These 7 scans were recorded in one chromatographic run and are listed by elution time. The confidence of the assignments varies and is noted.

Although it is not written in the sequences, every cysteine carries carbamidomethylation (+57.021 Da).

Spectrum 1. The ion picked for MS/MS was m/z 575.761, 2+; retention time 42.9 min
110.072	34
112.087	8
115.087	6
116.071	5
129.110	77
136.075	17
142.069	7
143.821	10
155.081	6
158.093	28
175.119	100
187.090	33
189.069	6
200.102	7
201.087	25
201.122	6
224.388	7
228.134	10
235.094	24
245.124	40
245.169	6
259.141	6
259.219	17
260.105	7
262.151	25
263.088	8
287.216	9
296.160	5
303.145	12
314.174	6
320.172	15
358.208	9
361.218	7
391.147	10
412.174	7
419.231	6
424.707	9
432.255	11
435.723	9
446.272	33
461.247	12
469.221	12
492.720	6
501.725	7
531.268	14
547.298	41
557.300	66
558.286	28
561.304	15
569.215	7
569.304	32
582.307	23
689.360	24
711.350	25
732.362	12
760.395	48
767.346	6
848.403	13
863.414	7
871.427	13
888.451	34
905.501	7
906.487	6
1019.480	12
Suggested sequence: MGNHELYMR, probability 99%
Share of listed intensity explained: 26% | Bonds covered: 7 of 8
Peak labels: 175.119: y1; 110.072: imm H; 158.093: y1-NH3; 711.350: y5; 582.307: y4; 136.075: imm Y; 848.403: y6; 1019.480: y8; 469.221: y3; 424.707: y6^2; 112.087: imm R-NH3; 501.725: y8-NH3^2; 569.215: b5; 189.069: b2

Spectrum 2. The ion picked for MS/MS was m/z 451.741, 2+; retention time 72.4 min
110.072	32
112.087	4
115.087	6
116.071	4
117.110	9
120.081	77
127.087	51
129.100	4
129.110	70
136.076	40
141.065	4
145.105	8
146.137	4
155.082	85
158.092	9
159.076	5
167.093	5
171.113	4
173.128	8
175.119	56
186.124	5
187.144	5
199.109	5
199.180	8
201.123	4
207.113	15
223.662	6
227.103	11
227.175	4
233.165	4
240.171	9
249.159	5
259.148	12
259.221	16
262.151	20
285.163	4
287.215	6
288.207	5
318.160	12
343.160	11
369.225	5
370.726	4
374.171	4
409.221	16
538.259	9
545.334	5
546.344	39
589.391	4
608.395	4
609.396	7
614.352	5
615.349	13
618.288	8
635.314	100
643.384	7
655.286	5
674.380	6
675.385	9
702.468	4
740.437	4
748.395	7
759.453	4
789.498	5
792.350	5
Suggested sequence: GPIPEFSR, probability 99%
Share of listed intensity explained: 52% | Bonds covered: 6 of 7 | Source protein: Lambda-crystallin homolog (CRYL1, Q9Y2S2) | Protein's organism: Homo sapiens
Peak labels: 635.314: y5; 155.082: b2; 120.081: imm F; 175.119: y1; 127.087: a2; 262.151: y2; 409.221: y3; 318.160: y5^2; 227.103: int(PE); 158.092: y1-NH3; 538.259: y4; 240.171: a3; 618.288: y5-NH3; 748.395: y6; 199.109: int(PE-CO); 374.171: int(PEF); 112.087: imm R-NH3

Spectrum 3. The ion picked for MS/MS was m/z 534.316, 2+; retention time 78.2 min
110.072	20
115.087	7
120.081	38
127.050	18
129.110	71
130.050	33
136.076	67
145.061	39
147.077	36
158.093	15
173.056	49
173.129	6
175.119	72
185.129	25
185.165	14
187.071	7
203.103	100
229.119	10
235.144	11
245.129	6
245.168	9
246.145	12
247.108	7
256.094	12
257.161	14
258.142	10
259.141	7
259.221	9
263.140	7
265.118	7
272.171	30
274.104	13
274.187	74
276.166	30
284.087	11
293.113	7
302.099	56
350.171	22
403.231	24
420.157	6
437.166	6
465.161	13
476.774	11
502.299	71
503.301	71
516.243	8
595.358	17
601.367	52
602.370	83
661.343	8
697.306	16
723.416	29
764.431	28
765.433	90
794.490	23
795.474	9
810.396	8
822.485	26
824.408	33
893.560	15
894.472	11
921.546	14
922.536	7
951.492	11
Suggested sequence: RPLIDQVVQ, probability 65%
Peak labels: 147.077: y1; 130.050: y1-NH3; 723.416: b6; 822.485: b7; 403.231: b7-NH3^2; 794.490: a7; 595.358: b5; 893.560: a8; 921.546: b8; 246.145: y2; 229.119: y2-NH3

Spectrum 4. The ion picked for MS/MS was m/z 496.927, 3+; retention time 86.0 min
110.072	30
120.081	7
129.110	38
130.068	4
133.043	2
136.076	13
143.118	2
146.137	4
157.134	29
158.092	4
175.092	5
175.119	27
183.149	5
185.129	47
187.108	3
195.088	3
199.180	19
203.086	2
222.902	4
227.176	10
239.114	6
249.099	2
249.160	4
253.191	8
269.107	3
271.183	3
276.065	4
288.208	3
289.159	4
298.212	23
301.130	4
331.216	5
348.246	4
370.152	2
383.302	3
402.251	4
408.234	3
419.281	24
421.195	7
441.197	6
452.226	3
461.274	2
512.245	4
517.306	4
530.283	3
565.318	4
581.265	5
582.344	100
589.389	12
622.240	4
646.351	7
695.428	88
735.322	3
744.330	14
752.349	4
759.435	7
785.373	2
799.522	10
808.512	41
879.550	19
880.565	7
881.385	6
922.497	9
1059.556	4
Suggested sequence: MAVQHYIETLQR, probability 95%
Share of listed intensity explained: 15% | Bonds covered: 7 of 11 | Source protein: Tyrosine-protein phosphatase non-receptor type 11 (PTPN11, Q06124) | Protein's organism: Homo sapiens
Peak labels: 110.072: imm H; 175.119: y1; 136.076: imm Y; 922.497: y7; 759.435: y6; 646.351: y5; 175.092: a2; 1059.556: y8; 517.306: y4; 158.092: y1-NH3; 530.283: y8^2; 203.086: b2

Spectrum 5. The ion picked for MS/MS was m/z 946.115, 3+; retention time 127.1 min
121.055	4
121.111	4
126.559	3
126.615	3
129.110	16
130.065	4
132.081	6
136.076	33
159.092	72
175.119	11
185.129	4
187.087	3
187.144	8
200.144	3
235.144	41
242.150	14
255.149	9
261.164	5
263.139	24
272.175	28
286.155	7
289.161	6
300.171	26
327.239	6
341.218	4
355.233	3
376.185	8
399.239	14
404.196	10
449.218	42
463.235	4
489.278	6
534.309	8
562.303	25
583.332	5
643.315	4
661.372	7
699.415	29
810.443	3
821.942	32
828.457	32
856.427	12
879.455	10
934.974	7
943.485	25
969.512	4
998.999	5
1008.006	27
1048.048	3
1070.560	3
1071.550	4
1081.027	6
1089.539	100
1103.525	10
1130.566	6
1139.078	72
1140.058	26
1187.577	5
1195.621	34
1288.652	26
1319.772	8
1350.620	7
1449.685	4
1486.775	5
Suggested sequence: IAGLVGSIDNDFCGTDMTIGTDSALHR, probability 90%
Share of listed intensity explained: 6% | Bonds covered: 8 of 26 | Source protein: ATP-dependent 6-phosphofructokinase, liver type (PFKL, P17858) | Protein's organism: Homo sapiens
Peak labels: 242.150: b3; 856.427: y8; 175.119: y1; 327.239: a4; 583.332: y5; 185.129: b2; 969.512: y9; 1070.560: y10; 355.233: b4

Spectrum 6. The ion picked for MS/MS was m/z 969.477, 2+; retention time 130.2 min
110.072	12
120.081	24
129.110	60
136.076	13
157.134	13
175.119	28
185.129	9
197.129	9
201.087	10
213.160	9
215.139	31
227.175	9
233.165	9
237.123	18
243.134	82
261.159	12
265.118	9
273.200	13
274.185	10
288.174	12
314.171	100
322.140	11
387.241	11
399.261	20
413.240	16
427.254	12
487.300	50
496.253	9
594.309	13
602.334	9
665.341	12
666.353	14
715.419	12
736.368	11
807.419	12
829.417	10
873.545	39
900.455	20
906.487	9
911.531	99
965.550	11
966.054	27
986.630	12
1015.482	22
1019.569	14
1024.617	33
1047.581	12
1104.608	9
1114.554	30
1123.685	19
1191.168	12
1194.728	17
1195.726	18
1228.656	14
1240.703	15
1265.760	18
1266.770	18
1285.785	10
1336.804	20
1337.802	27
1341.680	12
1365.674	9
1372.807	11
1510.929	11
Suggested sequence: TYGFQNIVDAYGIGTYR, probability 99%
Share of listed intensity explained: 17% | Bonds covered: 10 of 16 | Source protein: V-type proton ATPase 116 kDa subunit a 1 (ATP6V0A1, Q93050) | Protein's organism: Homo sapiens
Peak labels: 1114.554: y10; 175.119: y1; 120.081: imm F; 1015.482: y9; 900.455: y8; 237.123: a2; 666.353: y6; 136.076: imm Y; 1341.680: y12; 322.140: b3; 829.417: y7; 496.253: y4; 265.118: b2

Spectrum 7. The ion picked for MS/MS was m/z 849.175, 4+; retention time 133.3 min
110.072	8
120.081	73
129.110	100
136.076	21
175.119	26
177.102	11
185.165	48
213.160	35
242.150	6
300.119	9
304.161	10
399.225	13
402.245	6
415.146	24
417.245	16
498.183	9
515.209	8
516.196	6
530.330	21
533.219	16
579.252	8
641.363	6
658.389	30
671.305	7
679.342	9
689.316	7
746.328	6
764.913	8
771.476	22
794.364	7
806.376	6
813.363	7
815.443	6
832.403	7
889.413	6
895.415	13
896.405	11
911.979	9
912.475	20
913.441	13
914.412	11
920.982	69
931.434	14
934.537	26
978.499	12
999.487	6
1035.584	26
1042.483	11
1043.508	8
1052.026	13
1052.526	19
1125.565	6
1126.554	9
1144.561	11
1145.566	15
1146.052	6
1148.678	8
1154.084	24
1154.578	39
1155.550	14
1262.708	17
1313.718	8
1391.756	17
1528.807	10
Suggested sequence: VLADPSDDTKGFFDPNTHENLTYRQLLER with an M+2 precursor, probability 90%
Share of listed intensity explained: 36% | Bonds covered: 9 of 28 | Source protein: Plectin (PLEC, Q15149) | Protein's organism: Homo sapiens
Peak labels: 120.081: imm F; 185.165: a2; 213.160: b2; 658.389: y5; 175.119: y1; 415.146: int(DPSD); 530.330: y4; 136.076: imm Y; 417.245: y3; 399.225: b4; 914.412: b9; 896.405: b9-H2O; 304.161: y2; 300.119: int(DPS); 110.072: imm H; 579.252: int(PNTHE); 813.363: b8; 794.364: b15-H2O^2; 516.196: int(PSDDT); 641.363: y5-NH3

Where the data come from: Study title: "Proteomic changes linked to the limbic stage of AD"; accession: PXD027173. Sample species: Homo sapiens. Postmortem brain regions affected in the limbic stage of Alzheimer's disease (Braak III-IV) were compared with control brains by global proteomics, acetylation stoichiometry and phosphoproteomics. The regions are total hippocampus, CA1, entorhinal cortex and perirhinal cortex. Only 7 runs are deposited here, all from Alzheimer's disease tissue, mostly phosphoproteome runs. Conditions of this sample: material: brain tissue, entorhinal cortex; clinical group: Alzheimer's disease (Braak stage III-IV); extract: NAS-d3 chemical acetylation, unenriched peptides (global proteome and acetylome). The protease here was trypsin. The fragmentation method was HCD, and the measurements were made on Q Exactive HF.